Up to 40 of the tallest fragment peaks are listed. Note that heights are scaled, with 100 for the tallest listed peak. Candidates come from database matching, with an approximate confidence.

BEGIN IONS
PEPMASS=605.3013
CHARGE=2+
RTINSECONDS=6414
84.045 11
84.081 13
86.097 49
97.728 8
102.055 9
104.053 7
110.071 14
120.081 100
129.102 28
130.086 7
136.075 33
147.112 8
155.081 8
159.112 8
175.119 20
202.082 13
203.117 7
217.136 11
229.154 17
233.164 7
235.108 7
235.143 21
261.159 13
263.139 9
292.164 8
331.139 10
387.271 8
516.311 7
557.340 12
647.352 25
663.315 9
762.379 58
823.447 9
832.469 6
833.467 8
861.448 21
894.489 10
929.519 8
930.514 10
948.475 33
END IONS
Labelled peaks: y1 +R 175.12, y3 +VL 387.27, y4 +E 516.31, y5 +M 647.35, y6 +D 762.38, y7 +V 861.45, y8 +S 948.48, b4-H2O 331.14, int FS 235.11, Imm-E-H2O 84.05, Imm-L/I 86.10, Imm-E 102.06, Imm-M 104.05, Imm-F 120.08
Leading candidate: GGFSVDMEVLR
Estimated probability: 99%
Alternative assignments: none close
Formula: C52H84N14O17S
Theoretical neutral mass: 1208.5860 Da
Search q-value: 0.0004
Organism: Mus musculus
Measured neutral mass: 1208.588 Da

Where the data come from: Sample species: Mus musculus. Whole brain lysed in RIPA, reduced, alkylated, chloroform/methanol precipitated, LysC/trypsin digested, C18 desalted; nanoLC (nanoACQUITY C18, 180 min gradient) on Q Exactive Plus, data-dependent top-20 HCD, label-free quantification. Sample conditions: material: whole brain; genotype: microglia-specific Grb2 knockout (Cx3cr1-Cre Grb2 fl/fl); health: hydrocephalus. The proteins had been digested by trypsin. Note that the data were acquired on Q Exactive Plus with HCD fragmentation.